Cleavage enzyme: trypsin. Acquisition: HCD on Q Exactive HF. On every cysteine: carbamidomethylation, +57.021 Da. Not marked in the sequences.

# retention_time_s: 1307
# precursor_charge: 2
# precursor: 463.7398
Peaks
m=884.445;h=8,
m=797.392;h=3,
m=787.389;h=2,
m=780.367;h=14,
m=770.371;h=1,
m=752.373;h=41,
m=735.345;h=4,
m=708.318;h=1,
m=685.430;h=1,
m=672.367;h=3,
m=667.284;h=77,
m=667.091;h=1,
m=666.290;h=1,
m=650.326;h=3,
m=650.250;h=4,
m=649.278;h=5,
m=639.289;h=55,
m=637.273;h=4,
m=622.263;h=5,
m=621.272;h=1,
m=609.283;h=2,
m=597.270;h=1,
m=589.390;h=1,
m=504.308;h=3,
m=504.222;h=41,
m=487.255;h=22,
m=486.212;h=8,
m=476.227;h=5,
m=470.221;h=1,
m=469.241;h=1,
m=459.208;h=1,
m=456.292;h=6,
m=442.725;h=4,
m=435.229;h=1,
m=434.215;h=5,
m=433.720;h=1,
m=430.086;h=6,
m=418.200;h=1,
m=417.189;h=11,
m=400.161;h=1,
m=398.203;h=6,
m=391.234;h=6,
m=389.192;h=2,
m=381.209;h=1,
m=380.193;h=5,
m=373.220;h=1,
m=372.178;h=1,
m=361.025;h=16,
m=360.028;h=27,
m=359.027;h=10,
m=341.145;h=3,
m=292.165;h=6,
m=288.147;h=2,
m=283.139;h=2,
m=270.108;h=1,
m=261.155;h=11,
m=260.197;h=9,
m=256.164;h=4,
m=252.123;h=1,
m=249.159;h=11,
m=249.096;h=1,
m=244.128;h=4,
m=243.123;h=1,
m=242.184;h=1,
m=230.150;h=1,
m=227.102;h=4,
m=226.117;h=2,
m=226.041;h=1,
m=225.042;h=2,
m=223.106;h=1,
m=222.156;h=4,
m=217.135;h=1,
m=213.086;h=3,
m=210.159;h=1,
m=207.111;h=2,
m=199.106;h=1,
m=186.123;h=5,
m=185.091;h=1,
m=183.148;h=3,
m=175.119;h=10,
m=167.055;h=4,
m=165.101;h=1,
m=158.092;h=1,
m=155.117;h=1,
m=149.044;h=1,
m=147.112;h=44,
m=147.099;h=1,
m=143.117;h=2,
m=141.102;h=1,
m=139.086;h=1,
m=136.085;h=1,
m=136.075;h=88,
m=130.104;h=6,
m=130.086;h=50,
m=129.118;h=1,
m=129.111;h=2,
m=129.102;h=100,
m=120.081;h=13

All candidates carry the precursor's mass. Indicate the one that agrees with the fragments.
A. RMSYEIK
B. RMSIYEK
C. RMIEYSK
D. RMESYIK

Answer: D (RMESYIK).

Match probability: 0.99
Annotation: 147.11 -> y1 +K, 260.20 -> y2 +I, 770.37 -> y6, 288.15 -> b2 +RM, 417.19 -> b3 +E, 504.22 -> b4 +S, 667.28 -> b5 +Y, 780.37 -> b6 +I, 129.10 -> y1-H2O, 130.09 -> y1-NH3, 242.18 -> y2-H2O, 400.16 -> b3-NH3, 486.21 -> b4-H2O, 649.28 -> b5-H2O, 129.11 -> a1, 389.19 -> a3, 476.23 -> a4, 639.29 -> a5, 752.37 -> a6, 136.08 -> immonium Y